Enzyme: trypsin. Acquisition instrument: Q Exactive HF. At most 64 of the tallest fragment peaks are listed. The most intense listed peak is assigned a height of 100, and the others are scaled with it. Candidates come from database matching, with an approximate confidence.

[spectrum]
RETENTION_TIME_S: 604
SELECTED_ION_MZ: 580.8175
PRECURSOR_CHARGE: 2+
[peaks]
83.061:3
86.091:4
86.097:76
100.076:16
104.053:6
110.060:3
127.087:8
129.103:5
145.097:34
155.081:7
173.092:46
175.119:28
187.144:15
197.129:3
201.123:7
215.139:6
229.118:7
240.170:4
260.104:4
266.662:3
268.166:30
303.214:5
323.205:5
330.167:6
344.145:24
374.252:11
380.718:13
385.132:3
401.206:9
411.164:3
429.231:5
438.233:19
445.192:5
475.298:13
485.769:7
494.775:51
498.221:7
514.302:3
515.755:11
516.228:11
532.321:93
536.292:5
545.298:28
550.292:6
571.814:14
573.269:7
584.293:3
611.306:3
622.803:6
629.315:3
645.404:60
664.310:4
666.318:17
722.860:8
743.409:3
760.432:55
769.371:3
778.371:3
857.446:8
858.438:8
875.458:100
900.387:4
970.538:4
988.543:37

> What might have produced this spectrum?
ATVEDLGTAKR (confident)

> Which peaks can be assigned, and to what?
86.10  imm L/I
145.10  a2
155.08  b2-H2O
173.09  b2
175.12  y1
201.12  internal-TV
229.12  internal-VE
266.66  y5(2+)
303.21  y2
323.21  y6(2+)
330.17  internal-TVE
344.15  internal-VED
374.25  y3
380.72  y7(2+)
401.21  b4
445.19  internal-TVED
475.30  y4
485.77  y9-H2O(2+)
494.78  y9(2+)
498.22  b5-H2O
516.23  b5
532.32  y5
536.29  y10-H2O(2+)
545.30  y10(2+)
571.81  parent-H2O(2+)
611.31  b6-H2O
629.32  b6
645.40  y6
743.41  y7-NH3
760.43  y7
769.37  b8-H2O
970.54  y9-H2O
988.54  y9

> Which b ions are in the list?
b2, b4, b5 and b6.

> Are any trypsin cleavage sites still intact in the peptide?
1 altogether: after K10.